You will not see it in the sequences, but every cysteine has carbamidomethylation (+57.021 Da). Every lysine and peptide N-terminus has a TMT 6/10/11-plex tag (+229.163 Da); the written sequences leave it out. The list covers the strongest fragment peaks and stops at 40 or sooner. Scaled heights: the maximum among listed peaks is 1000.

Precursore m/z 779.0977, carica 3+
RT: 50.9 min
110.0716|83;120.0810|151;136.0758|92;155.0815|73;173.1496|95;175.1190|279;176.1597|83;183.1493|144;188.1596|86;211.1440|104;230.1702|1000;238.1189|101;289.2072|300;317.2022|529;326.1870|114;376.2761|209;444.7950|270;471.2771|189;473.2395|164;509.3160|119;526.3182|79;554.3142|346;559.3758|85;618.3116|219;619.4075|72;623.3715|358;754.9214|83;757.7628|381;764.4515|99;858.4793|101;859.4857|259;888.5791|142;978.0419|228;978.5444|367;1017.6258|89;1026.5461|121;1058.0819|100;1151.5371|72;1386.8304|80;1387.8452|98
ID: SPGM(+15.99)PLFDVEEGVLSKR
Certainty: 0.99
Mods: oxidation on M4; Molecular formula: C98[13C]8H173N23[15N]2O31S; Calculated mass: 2334.2659 Da; Matched intensity: 67%; Backbone bonds with an ion: 8 of 16; Protein: Cardiomyopathy-associated protein 5 (Cmya5, Q70KF4); Location: 2830-2846; Taxon: Mus musculus; Order taken from the database: P2-G3, P5-D8, V9-E10, G12-L14, S15-K16
Peak identities:
175.1190,y1
619.4075,y3
888.5791,y6
444.7950,y6++
1017.6258,y7
509.3160,y7++
623.3715,y9++
859.4857,y13++
317.2022,b1
471.2771,b3
618.3116,b4
554.3142,b4-CH4SO
764.4515,b6-CH4SO
1026.5461,b8-CH4SO
289.2072,a1
757.7628,parent-CH4SO+++
473.2395,int(PLFD)
120.0810,immonium F
230.1702,cleaved tag

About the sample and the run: Organism of origin: Mus musculus. Peptides were generated by digestion with trypsin. Measured on Q Exactive (HCD).